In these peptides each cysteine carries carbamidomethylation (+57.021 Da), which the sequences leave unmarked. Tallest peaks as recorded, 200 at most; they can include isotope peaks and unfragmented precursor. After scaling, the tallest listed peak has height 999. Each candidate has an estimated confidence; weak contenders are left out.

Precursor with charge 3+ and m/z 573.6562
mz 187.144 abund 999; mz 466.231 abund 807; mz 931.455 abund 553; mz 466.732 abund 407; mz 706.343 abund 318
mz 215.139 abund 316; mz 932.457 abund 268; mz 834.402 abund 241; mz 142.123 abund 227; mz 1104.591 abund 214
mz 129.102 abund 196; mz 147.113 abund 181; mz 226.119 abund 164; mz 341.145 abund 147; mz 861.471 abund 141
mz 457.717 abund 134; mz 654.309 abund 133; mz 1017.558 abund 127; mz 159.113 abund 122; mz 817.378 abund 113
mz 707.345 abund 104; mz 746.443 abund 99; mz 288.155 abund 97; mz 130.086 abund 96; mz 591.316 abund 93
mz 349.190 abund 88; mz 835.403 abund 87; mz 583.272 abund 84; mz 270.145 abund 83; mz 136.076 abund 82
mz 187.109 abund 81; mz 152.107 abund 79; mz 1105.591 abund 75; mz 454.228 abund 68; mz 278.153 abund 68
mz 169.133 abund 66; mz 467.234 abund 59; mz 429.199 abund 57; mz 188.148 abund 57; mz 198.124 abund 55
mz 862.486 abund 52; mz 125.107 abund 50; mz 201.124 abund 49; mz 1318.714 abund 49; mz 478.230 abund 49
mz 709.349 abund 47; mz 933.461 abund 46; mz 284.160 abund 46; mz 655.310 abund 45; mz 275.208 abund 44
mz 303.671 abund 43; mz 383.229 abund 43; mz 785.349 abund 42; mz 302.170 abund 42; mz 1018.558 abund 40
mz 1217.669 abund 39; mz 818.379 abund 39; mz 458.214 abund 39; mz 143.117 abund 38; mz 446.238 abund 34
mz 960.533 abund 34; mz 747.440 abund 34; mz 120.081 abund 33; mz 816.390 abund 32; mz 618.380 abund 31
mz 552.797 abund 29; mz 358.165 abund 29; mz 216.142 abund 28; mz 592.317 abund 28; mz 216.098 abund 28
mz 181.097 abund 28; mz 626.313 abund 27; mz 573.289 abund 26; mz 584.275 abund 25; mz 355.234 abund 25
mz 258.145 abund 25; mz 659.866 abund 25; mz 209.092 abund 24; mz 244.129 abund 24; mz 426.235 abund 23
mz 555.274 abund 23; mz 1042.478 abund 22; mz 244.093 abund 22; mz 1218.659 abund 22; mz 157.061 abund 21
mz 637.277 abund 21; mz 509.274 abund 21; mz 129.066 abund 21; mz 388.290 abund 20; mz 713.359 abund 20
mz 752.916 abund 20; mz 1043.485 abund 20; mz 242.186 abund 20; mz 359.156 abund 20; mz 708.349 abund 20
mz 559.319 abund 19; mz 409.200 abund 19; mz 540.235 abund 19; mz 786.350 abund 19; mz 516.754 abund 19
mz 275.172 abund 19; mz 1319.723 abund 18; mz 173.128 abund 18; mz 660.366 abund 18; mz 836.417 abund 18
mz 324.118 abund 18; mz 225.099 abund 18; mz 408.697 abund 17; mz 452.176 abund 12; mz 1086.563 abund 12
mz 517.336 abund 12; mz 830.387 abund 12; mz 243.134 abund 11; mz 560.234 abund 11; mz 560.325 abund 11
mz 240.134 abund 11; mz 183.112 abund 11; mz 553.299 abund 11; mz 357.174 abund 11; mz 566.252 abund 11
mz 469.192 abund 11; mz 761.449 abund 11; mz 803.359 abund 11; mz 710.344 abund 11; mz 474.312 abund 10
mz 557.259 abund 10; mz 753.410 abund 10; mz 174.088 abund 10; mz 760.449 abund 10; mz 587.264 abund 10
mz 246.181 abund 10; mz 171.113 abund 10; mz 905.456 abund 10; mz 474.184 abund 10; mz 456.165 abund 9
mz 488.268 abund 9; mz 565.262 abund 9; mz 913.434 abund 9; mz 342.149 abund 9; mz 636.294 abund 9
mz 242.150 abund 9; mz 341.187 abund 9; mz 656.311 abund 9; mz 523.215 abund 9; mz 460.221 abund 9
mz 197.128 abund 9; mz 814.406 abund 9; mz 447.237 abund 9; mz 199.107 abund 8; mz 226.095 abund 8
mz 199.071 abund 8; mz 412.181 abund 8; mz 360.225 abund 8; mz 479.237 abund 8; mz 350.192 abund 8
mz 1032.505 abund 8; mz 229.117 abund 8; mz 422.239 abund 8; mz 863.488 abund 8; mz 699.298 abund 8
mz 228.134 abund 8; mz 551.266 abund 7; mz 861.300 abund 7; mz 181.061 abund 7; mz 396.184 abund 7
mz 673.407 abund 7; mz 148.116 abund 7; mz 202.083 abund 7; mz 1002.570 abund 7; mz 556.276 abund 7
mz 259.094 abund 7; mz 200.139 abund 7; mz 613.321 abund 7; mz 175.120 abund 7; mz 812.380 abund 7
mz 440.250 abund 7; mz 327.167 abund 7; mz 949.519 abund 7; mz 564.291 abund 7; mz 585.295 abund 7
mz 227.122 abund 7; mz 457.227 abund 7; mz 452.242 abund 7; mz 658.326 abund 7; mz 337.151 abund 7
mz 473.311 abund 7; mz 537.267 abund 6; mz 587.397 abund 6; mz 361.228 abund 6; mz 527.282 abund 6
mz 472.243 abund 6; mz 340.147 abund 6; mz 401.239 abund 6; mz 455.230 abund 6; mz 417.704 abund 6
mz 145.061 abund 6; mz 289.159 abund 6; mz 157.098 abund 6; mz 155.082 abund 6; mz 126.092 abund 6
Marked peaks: 147.113: y1, 275.208: y2, 388.290: y3, 517.336: y4, 618.380: y5, 746.443: y7, 861.471: y8, 960.533: y9, 1017.558: y10, 509.274: y10++, 1104.591: y11, 552.797: y11++, 1217.669: y12, 1318.714: y13, 659.866: y13++, 752.916: y15++, 215.139: b2, 302.170: b3, 401.239: b4, 129.102: y1-H2O, 130.086: y1-NH3, 422.239: y8-H2O++, 1086.563: y11-H2O, 197.128: b2-H2O, 284.160: b3-H2O, 383.229: b4-H2O, 187.144: a2, 226.119: int SGV-H2O, 240.134: int LSG-H2O, 244.093: int DGA, 244.129: int SGV, 258.145: int LSG, 270.145: int SVT-H2O, 288.155: int SVT, 359.156: int SGVD, 148.116: y1 M+1, 188.148: a2 M+1, 216.142: b2 M+1, 227.122: int SGV-H2O M+1, 289.159: int SVT M+1, 553.299: y11++ M+1, 660.366: y13++ M+1, 1018.558: y10 M+1, 1105.591: y11 M+1, 1319.723: y13 M+1
Sequence: TISVTLSGVDGATEIKK
Assignment confidence: 99%
Other possibilities: nothing close
Theoretical neutral mass: 1717.9462 Da; Error: +0.3 ppm; Explained intensity: 35%; Protein's organism: Streptococcus mutans; Residues whose order the peaks leave open: T1-I2, G11-A12

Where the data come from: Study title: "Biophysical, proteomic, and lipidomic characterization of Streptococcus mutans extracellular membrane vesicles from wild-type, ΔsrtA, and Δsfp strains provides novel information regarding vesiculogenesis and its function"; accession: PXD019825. Sample from Streptococcus mutans serotype C. The sample: material: cytoplasmic membrane; medium: Terleckyj defined medium; genotype: wild type. The protease used was trypsin. The experiment used Q Exactive HF as its mass spectrometer.